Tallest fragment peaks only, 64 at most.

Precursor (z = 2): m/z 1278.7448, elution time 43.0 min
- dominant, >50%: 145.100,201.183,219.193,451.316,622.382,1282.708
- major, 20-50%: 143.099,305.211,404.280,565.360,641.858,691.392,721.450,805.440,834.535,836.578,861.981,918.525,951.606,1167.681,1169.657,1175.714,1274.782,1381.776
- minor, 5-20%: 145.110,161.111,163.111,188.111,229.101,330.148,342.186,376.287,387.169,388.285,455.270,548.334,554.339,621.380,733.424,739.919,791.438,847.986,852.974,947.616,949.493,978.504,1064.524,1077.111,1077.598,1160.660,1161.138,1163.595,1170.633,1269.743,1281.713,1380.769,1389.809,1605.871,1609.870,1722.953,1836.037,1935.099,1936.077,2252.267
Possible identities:
1. (+304.21)-VK(+304.21)DTDDVPMILVGNK(+304.21) [0.99]
PTMs: an iTRAQ 8-plex tag on the N-terminus, an iTRAQ 8-plex tag on K2 and an iTRAQ 8-plex tag on K15 | Monoisotopic mass: 2555.4761 Da | Precursor mass error: -0.4 ppm | Explained intensity: 63% | Observed mass: 2555.475 Da | Residues the ladder does not order: T4-D5
Ion assignments: 229.101 [internal PM]; 305.211 [tag ion]; 342.186 [internal PMI]; 376.287 [a1]; 404.280 [b1]; 451.316 [y1]; 455.270 [internal PMIL]; 548.334 [y2-NH3]; 554.339 [internal PMILV]; 565.360 [y2]; 622.382 [y3]; 691.392 [b7++]; 721.450 [y4]; 739.919 [b8++]; 805.440 [b9++]; 834.535 [y5]; 836.578 [b2]; 852.974 [b10-H2O++]; 861.981 [b10++]; 918.525 [b11++]; 947.616 [y6]; 951.606 [b3]; 1077.111 [y14++]; 1167.681 [b5]; 1175.714 [y8]; 1269.743 [parent-H2O++]; 1274.782 [y9]; 1282.708 [b6]; 1381.776 [b7]; 1389.809 [y10]; 1605.871 [y12]; 1609.870 [b9]; 1722.953 [b10]; 1836.037 [b11]; 1935.099 [b12]

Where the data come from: The material is from Penaeus vannamei. Recorded for this sample: material: hepatopancreas; treatment: white spot syndrome virus infection; time: 12 h post infection. Proteolytic enzyme: trypsin. The instrument in this experiment was Q Exactive HF.